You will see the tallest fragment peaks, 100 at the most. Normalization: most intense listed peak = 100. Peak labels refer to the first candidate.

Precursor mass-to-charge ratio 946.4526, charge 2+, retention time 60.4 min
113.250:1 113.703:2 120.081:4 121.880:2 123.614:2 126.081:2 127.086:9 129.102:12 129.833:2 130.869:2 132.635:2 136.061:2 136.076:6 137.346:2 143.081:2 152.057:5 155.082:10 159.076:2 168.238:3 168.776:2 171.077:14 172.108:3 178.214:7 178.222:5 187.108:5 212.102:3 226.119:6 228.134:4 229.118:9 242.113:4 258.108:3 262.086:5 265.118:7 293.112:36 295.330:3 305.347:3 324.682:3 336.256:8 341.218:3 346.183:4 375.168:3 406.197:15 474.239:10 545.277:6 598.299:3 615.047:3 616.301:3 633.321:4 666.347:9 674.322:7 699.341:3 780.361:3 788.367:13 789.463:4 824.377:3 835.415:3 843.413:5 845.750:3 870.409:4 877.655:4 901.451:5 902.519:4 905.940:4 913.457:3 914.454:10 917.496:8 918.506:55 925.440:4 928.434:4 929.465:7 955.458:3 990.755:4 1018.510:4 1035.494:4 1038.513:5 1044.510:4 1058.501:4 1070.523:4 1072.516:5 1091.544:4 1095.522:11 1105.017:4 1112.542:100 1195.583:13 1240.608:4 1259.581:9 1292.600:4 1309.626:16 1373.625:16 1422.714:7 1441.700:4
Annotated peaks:
- y4, 545.277
- y5 +E, 674.322
- y6 +N, 788.367
- y7 +L, 901.451
- y9 +PN, 1112.542
- y10 +M[Oxidation], 1259.581
- y11 +N, 1373.625
- b2 +YE, 293.112
- b3 +I, 406.197
- b5 +LN, 633.321
- b6 +M[Oxidation], 780.361
- y9-17, 1095.522
- y10-64, 1195.583
- y11-64, 1309.626
- y12-64, 1422.714
- b5-17, 616.301
- a2, 265.118
- p-64^2, 914.454
- internal-ILN, 341.218
- internal-LNM[Oxidation], 375.168
- imm. Y, 136.076
Sequence: YEILNM[Oxidation]PNLNEEQRN-[Amidated] (prob. 99%)
PTMs: oxidation on M6 and amidation on the C-terminus; Chemical formula: C79H126N24O28S; Mass error: +0.7 ppm; Backbone bonds with an ion: 9 of 14; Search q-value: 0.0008; Protein: Immunoglobulin G-binding protein A (spa, P38507); Organism: Staphylococcus aureus; Observed mass: 1890.891 Da; Order taken from the database: Y1-E2, P7-N8, E12-N15

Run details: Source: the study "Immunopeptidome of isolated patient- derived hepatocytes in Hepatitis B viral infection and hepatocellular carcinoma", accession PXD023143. Sample from Homo sapiens. Sample details: extract: HLA-I bound peptides (immunoprecipitation). No digest: the peptides were measured without adding a protease. Spectra were acquired by HCD fragmentation; the instrument was Orbitrap Fusion Lumos.